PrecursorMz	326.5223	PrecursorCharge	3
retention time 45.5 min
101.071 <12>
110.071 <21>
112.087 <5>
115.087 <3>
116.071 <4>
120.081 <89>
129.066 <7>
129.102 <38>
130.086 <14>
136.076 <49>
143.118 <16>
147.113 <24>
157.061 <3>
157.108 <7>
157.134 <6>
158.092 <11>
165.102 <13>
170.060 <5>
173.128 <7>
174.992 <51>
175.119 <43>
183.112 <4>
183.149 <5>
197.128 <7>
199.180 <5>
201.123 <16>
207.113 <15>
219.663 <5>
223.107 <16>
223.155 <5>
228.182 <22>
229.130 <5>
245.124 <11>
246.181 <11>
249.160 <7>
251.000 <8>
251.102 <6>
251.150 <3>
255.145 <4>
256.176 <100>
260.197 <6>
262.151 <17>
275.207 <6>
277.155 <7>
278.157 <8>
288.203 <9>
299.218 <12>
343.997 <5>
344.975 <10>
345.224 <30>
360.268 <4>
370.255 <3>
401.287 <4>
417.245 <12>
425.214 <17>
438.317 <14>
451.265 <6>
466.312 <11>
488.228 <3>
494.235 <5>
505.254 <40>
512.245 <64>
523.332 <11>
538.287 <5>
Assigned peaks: 112.087 = imm. R-17, 120.081 = b2-17(2+), 136.076 = imm. Y, 157.108 = y1-18, 158.092 = y1-17, 173.128 = internal-IS-28, 175.119 = y1, 183.112 = internal-IS-18, 197.128 = internal-VP, 201.123 = internal-IS, 223.107 = internal-SY-28, 228.182 = a2, 245.124 = y2-17, 251.102 = internal-SY, 256.176 = b2, 262.151 = y2, 425.214 = y3, 438.317 = a4, 466.312 = b4, 494.235 = y4-18, 512.245 = y4
Putative peptide: RVPISYSR [0.98]
Elemental formula: C43H72N14O12
Precursor mass error: -0.4 ppm
Explained intensity: 52%
Neutral mass: 976.545 Da
Stretches of unproven order: R1-V2, P3-I4

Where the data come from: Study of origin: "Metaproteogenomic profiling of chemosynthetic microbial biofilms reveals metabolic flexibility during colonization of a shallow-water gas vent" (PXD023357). Conditions of this sample: organism: microbial mat metagenome (Epsilon- and Gammaproteobacteria); material: filamentous microbial biofilm; setting: shallow-water marine gas vent, about 3 m depth; extract: total protein, Laemmli buffer and urea, in-gel trypsin digest; method: label-free nanoLC-MS/MS, C18, Q Exactive HF, data-dependent acquisition. Enzyme used for proteolysis: trypsin.